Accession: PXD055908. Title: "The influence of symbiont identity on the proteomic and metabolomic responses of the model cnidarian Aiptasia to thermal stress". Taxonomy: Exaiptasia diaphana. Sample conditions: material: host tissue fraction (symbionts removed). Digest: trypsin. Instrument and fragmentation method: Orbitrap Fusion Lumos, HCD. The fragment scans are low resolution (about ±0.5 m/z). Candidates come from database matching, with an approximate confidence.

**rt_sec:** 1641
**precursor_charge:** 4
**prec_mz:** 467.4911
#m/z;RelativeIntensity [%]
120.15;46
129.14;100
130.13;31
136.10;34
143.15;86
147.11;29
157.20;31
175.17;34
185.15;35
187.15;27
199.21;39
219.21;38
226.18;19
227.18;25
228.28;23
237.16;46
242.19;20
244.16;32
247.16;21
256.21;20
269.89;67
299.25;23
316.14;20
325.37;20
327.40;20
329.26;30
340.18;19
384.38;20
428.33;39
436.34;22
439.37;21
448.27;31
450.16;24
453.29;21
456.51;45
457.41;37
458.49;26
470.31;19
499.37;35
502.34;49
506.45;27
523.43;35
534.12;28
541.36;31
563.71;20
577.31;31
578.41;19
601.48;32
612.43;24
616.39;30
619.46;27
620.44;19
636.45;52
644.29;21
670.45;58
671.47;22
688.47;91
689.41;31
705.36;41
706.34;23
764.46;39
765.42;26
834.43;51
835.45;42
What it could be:
1. DKAIALEDVGDKNTYSK | near certain, 99%
Elemental formula: C80H131N21O30
Precursor error: -1.0 ppm
Bonds covered: 6 of 16
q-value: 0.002
Taxon: Exaiptasia diaphana
Observed mass: 1865.935 Da
Matched peaks: y1 = 147.11 | y9 2+ = 506.45 | y10 2+ = 563.71 | b2 = 244.16 | b4 = 428.33 | b5 = 499.37 | y1-H2O = 129.14 | b2-H2O = 226.18 | b2-NH3 = 227.18 | y5 or b6 = 612.43 | b12-H2O 2+ or y11-H2O 2+ = 619.46 | imm. Y = 136.10